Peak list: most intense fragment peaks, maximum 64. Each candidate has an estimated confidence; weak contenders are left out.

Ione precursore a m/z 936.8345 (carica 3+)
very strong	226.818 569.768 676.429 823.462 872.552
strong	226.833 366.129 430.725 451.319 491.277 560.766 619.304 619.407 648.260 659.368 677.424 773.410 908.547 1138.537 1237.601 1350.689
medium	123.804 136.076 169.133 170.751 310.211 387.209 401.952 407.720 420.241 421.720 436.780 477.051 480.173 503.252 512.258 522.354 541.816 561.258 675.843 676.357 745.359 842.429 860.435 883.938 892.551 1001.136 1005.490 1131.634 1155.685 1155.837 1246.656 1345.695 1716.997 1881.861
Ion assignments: Y immonium 136.076; y3^2+ 310.211; SYD internal 366.129; b1 420.241; y6^2+ 436.780; y1 451.319; NSYD internal 480.173; b2 491.277; y2 522.354; y3 619.407; b4 659.368; y4 676.429; b5 773.410; b6-18 842.429; b6 860.435; y6 872.552; b7-18 1005.490; y9 1131.634; b8 1138.537; b9 1237.601; y10 1246.656; b10 1350.689
Candidate: [TMTpro]-DAAPNSYDVIIVDGSDPVGPAK[TMTpro]
Assignment confidence: 0.70
Runners-up: [TMTpro]-DAPANSYDVIIVDGSDPVGPAK[TMTpro] - 0.20
More than one peptide fits the precursor and some of the fragments.
Precursor neutral mass: 2807.482 Da

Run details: The peptides come from proteins digested with trypsin. The measurements were made on Orbitrap Fusion Lumos.